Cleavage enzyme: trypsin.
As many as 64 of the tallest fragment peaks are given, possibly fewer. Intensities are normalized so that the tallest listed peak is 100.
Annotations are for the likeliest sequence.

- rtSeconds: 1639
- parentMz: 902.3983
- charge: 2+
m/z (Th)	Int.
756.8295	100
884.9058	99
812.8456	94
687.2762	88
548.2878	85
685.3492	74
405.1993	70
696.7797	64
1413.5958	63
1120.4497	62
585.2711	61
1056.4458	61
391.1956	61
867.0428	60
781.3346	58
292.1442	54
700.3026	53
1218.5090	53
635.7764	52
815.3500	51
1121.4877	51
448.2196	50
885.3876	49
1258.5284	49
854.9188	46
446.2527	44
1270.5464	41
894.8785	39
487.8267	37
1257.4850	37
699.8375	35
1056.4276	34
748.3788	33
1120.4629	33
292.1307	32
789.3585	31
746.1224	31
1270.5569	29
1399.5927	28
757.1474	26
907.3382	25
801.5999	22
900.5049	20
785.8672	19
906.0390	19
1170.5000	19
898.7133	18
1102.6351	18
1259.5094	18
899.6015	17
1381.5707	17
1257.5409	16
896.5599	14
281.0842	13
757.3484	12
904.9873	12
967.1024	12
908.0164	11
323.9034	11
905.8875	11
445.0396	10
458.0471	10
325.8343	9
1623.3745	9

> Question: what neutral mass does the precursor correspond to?
Using (m/z − 1.00728) × 2, the mass is 1802.782 Da.

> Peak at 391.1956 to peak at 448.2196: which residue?
The difference is 57.0240, which corresponds to glycine (G), residue mass 57.0215.

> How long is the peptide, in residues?
14 residues.

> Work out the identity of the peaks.
292.1307	b2+
391.1956	b3+
405.1993	y3+
448.2196	b4+
635.7764	b10++
700.3026	b11++
748.3788	y6+
756.8295	y12++
1056.4276	b8+
1120.4497	y8+
1257.4850	y9+
1270.5464	b10+
1381.5707	b11-H2O+
1399.5927	b11+
1413.5958	y11+

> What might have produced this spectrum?
- YQVGVHY[Phospho]ELTEEEK: 99%

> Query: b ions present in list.
b2, b3, b4, b8, b10 and b11.

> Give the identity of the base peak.
You are looking at y12++ at m/z 756.8295, which corresponds to the last 12 residues (VGVHYELTEEEK), charge 2+.

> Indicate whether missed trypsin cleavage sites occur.
None were missed.